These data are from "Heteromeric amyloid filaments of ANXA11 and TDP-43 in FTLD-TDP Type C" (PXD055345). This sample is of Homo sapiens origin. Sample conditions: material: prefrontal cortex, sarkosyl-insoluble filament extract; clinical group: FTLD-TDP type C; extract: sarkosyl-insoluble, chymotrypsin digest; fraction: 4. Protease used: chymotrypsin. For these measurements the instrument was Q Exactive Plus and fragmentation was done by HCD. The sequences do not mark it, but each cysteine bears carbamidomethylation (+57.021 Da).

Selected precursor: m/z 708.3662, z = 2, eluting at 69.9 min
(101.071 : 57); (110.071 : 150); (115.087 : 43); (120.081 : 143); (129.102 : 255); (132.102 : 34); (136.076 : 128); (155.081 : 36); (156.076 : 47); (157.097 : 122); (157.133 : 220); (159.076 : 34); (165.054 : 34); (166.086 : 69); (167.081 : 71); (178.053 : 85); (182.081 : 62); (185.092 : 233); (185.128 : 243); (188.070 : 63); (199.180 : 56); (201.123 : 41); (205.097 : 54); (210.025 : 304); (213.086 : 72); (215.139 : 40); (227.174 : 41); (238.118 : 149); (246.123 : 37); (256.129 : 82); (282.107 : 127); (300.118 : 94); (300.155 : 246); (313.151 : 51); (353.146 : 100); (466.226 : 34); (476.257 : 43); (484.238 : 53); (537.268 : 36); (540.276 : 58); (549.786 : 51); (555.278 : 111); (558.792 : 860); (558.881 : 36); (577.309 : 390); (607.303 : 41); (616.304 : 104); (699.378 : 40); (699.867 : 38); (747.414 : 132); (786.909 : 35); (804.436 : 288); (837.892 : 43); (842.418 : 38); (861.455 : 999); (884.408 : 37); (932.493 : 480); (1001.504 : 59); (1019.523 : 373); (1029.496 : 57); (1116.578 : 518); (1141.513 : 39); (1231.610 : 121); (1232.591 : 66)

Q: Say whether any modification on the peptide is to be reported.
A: Modifications to report: none.

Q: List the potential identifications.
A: LADPSAGGGLPRGTF, confident

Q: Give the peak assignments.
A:
immonium F: 120.08
internal PS-CO: 157.10
a2: 157.13
internal SA: 159.08
y1: 166.09
internal PS-H2O: 167.08
internal PS: 185.09
b2: 185.13
internal DP: 213.09
internal PSA-H2O: 238.12
internal PSA: 256.13
internal DPS-H2O: 282.11
internal DPS: 300.12
b3: 300.16
internal PSAG: 313.15
b5-H2O: 466.23
b5: 484.24
b6-H2O: 537.27
y12-H2O^2: 549.79
b6: 555.28
y12^2: 558.79
y5: 577.31
y13-H2O^2: 607.30
y13^2: 616.30
y7: 747.41
y8: 804.44
y9: 861.46
y10: 932.49
y11: 1019.52
y12: 1116.58
y13: 1231.61

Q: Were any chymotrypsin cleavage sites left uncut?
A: It contains 1, located after L1.

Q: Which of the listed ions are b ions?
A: b2, b3, b5 and b6.

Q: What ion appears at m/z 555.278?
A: m/z: 555.278 | Ion: b6 | Description: the first 6 residues (LADPSA), charge 1+

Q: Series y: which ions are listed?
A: y1, y5, y7, y8, y9, y10, y11, y12 and y13.